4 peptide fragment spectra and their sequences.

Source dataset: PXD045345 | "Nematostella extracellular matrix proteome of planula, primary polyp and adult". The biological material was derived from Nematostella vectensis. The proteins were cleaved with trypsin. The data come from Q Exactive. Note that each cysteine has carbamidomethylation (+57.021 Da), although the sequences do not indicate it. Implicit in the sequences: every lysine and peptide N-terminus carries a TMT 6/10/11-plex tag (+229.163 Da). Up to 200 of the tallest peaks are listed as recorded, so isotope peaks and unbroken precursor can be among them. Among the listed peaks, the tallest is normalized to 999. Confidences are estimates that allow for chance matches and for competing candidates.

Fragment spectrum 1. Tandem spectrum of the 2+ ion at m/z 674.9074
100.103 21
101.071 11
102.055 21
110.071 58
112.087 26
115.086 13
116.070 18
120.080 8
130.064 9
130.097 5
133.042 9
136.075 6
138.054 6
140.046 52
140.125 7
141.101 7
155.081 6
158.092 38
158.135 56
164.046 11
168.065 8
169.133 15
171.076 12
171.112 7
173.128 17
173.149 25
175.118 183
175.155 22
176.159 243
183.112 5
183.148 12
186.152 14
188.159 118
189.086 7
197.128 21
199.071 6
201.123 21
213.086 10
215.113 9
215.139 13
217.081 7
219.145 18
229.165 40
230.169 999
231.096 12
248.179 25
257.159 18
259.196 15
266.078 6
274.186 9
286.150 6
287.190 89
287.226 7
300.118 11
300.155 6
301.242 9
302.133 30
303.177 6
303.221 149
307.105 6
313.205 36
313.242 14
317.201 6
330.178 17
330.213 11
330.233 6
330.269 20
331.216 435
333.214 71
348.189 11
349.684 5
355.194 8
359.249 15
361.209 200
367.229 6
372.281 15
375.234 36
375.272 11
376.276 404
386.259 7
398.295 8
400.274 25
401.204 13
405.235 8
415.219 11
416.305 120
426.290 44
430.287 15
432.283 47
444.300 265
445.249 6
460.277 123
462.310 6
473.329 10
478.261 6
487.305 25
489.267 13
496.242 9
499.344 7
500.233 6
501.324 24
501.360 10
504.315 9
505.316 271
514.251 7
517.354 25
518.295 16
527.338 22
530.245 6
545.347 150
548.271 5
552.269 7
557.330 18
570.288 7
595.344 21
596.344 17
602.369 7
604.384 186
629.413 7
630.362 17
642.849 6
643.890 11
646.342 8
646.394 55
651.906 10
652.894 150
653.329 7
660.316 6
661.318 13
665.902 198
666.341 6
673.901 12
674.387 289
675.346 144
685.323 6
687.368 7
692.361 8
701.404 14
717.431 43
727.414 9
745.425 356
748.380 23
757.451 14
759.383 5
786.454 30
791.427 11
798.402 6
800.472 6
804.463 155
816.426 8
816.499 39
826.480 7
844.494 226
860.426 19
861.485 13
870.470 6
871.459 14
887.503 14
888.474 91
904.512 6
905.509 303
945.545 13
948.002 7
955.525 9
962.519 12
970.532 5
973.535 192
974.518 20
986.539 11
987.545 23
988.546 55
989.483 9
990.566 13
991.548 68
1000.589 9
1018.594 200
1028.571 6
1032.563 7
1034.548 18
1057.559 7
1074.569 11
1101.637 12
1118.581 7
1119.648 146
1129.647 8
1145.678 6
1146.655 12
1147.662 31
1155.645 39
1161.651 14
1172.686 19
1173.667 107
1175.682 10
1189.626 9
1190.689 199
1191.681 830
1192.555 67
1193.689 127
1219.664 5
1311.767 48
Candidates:
1. TITEAVEK [0.99]
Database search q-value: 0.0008
Annotated peaks:
102.055 → immonium E
171.112 → int. AV
197.128 → int. IT-H2O
213.086 → int. TE-H2O
215.139 → int. IT
230.169 → cleaved tag
231.096 → int. TE
300.155 → int. EAV
302.133 → int. TEA
303.221 → a1
331.216 → b1
359.249 → y1-NH3
376.276 → y1
401.204 → int. TEAV
415.219 → int. ITEA
416.305 → a2
426.290 → b2-H2O
444.300 → b2
487.305 → y2-H2O
505.316 → y2
517.354 → a3
527.338 → b3-H2O
545.347 → b3
604.384 → y3
665.902 → p-H2O 2+
717.431 → a5
727.414 → b5-H2O
745.425 → b5
786.454 → y5-H2O
804.463 → y5
816.499 → a6
826.480 → b6-H2O
844.494 → b6
887.503 → y6-H2O
905.509 → y6
945.545 → a7
955.525 → b7-H2O
973.535 → b7
1000.589 → y7-H2O
1018.594 → y7

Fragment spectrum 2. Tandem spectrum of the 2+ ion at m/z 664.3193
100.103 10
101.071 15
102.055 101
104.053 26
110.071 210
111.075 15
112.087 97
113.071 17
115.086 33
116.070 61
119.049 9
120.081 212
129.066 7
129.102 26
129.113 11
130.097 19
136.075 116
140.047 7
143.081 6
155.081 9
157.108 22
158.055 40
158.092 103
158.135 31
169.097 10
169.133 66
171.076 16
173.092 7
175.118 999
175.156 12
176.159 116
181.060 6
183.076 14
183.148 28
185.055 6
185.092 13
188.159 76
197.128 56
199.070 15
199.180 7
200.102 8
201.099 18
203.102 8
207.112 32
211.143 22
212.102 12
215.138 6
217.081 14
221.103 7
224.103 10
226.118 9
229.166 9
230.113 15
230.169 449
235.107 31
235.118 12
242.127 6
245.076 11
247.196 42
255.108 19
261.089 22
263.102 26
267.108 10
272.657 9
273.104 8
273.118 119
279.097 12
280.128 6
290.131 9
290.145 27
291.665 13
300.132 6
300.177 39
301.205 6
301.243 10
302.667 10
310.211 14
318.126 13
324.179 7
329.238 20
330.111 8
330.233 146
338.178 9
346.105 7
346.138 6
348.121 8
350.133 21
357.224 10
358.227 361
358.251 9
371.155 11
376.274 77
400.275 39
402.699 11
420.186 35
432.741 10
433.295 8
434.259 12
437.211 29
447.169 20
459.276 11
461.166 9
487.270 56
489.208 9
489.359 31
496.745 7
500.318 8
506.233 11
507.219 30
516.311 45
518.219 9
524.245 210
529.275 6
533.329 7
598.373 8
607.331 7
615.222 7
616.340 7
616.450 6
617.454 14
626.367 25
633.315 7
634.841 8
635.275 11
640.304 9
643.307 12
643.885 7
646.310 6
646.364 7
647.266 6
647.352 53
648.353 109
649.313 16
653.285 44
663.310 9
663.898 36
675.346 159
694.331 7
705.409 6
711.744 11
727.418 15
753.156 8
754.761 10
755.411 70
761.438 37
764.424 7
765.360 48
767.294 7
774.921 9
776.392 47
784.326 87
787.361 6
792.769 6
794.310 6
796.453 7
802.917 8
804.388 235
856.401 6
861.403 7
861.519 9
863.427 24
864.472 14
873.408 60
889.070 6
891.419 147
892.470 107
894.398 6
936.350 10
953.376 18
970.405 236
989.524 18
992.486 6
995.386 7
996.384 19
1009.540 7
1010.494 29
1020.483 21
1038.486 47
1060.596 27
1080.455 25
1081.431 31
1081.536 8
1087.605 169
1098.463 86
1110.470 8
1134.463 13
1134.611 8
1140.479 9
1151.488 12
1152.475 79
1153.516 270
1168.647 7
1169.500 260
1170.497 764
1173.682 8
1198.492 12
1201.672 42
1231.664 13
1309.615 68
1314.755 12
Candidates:
1. QWMESFDR [0.99]
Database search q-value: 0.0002
Annotated peaks:
101.071 → immonium Q
102.055 → immonium E
104.053 → immonium M
112.087 → immonium R-NH3
120.081 → immonium F
129.113 → immonium R
157.108 → y1-H2O
158.092 → y1-NH3
175.118 → y1
199.070 → int. ES-H2O
207.112 → int. SF-CO
217.081 → int. ES
230.169 → cleaved tag
235.107 → int. SF
261.089 → int. ME
263.102 → int. FD
273.118 → y2-NH3
290.131 → int. WM-CO
290.145 → y2
318.126 → int. WM
330.111 → int. MES-H2O
330.233 → a1
348.121 → int. MES
350.133 → int. SFD
358.227 → b1
420.186 → y3-NH3
437.211 → y3
447.169 → int. WME
506.233 → y4-H2O
507.219 → y4-NH3
516.311 → a2
524.245 → y4
635.275 → y5-H2O
647.352 → a3
653.285 → y5
675.346 → b3
767.294 → y6-NH3
776.392 → a4
784.326 → y6
787.361 → b4-NH3
804.388 → b4
863.427 → a5
873.408 → b5-H2O
891.419 → b5
953.376 → y7-NH3
970.405 → y7
1010.494 → a6
1020.483 → b6-H2O
1038.486 → b6
1153.516 → b7

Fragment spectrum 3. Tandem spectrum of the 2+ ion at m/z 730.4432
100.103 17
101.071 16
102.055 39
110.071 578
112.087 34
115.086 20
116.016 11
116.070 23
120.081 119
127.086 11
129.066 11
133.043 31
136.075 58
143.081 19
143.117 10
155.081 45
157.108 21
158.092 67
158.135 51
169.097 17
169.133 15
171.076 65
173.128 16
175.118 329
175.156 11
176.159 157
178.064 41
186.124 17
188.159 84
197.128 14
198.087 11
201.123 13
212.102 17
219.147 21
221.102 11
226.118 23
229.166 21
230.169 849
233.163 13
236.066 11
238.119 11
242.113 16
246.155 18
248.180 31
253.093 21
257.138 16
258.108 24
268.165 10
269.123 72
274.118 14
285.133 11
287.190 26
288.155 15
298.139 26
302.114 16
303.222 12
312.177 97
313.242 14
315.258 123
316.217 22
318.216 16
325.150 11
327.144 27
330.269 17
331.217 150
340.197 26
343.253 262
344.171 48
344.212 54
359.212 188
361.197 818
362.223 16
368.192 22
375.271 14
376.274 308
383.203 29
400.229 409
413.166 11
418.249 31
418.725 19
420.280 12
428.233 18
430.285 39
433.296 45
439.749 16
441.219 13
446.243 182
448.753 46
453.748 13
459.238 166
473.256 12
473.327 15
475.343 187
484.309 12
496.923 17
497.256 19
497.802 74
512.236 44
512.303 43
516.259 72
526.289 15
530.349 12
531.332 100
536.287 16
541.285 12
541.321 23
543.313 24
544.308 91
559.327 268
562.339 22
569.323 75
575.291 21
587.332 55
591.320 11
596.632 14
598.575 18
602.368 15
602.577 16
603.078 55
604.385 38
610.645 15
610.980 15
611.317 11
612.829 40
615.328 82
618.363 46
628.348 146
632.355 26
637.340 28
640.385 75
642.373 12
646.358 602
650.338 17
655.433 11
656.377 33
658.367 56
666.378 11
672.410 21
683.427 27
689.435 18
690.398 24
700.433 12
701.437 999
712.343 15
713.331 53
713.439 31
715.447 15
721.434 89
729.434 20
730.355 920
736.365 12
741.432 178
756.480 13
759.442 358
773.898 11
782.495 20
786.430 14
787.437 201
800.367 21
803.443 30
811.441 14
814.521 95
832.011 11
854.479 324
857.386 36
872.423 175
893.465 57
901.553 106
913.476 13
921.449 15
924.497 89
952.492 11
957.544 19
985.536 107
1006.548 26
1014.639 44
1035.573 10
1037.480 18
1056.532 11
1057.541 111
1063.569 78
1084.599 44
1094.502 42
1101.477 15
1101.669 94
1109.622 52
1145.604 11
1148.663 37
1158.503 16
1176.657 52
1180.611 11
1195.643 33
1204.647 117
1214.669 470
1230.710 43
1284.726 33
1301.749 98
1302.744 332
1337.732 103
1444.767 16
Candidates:
1. ESLSIPEVK [0.99]
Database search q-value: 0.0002
Annotated peaks:
102.055 → immonium E
230.169 → cleaved tag
288.155 → int. SLS
331.217 → a1
359.212 → b1
376.274 → y1
418.249 → a2
428.233 → b2-H2O
446.243 → b2
475.343 → y2
531.332 → a3
541.321 → b3-H2O
559.327 → b3
604.385 → y3
618.363 → a4
628.348 → b4-H2O
646.358 → b4
683.427 → y4-H2O
701.437 → y4
721.434 → p-H2O 2+
741.432 → b5-H2O
759.442 → b5
814.521 → y5
901.553 → y6
957.544 → a7
985.536 → b7
1014.639 → y7
1084.599 → b8
1101.669 → y8

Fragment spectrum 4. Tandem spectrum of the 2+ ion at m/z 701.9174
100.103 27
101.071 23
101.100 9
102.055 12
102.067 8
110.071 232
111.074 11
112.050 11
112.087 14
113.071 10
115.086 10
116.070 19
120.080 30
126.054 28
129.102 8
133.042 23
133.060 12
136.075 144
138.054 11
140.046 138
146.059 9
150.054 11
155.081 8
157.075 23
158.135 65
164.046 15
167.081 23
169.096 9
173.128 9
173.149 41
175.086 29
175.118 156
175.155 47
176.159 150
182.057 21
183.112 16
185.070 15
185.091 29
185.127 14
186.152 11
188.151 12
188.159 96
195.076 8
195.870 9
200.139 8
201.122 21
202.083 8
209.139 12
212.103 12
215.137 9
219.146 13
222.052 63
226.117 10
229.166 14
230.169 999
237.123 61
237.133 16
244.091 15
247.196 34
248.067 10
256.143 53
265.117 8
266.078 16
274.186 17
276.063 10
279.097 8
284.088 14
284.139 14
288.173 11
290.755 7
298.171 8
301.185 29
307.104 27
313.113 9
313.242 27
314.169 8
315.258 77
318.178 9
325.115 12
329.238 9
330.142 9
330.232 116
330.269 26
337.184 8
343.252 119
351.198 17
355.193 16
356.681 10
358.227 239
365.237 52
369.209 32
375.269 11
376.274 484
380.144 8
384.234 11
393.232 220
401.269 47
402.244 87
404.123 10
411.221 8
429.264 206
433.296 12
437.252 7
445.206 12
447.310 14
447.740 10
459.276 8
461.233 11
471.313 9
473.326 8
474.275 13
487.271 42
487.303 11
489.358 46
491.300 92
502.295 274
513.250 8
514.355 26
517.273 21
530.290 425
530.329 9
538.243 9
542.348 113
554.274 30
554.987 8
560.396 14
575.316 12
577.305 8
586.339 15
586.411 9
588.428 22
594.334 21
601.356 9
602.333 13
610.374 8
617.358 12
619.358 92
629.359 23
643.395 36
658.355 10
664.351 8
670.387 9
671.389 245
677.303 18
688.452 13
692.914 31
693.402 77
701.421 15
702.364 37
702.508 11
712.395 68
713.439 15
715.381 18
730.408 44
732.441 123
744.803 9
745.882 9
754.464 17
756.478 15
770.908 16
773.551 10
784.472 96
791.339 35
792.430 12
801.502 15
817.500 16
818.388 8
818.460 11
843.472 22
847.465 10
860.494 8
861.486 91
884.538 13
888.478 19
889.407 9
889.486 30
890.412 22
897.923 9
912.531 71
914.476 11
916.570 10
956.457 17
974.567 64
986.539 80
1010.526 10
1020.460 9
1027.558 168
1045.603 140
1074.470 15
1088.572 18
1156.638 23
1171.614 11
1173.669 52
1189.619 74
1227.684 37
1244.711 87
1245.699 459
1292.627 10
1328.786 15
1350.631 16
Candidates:
1. QALELQDK [0.99]
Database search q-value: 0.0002
Annotated peaks:
101.071 → immonium Q
102.055 → immonium E
230.169 → cleaved tag
314.169 → int. ALE
330.232 → a1
358.227 → b1
376.274 → y1
401.269 → a2
429.264 → b2
474.275 → y2-NH3
491.300 → y2
514.355 → a3
542.348 → b3
602.333 → y3-NH3
619.358 → y3
643.395 → a4
671.389 → b4
692.914 → p-H2O 2+
693.402 → p-NH3 2+
732.441 → y4
756.478 → a5
784.472 → b5
843.472 → y5-H2O
861.486 → y5
884.538 → a6
912.531 → b6
974.567 → y6
1010.526 → b7-NH3
1027.558 → b7
1045.603 → y7